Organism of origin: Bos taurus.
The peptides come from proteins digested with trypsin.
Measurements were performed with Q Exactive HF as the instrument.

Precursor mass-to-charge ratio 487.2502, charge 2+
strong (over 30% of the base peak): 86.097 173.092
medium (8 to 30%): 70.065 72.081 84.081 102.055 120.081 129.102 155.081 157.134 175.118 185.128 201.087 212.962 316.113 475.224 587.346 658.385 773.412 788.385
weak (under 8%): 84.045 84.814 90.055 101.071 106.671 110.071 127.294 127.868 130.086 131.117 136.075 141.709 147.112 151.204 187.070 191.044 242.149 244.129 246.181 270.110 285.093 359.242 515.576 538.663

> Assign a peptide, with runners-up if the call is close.
1. AEDAVEAIR (99%)

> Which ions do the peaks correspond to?
175.118 -> y1, 359.242 -> y3, 587.346 -> y5, 658.385 -> y6, 773.412 -> y7, 201.087 -> b2, 316.113 -> b3, 173.092 -> a2, 157.134 -> internal AI-CO, 185.128 -> internal AI, 187.070 -> internal DA, 72.081 -> V immonium, 84.045 -> E-H2O immonium, 86.097 -> L/I immonium, 102.055 -> E immonium

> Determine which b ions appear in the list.
b2 and b3.

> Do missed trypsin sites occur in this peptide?
None were missed.

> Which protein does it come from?
RNA-binding protein 4 (RBM4, Q3MHX3), residues 121 to 129; number of other genes with the same peptide: 1.

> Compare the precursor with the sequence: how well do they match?
Since the calculated m/z is 487.2511, the error works out to -1.8 ppm.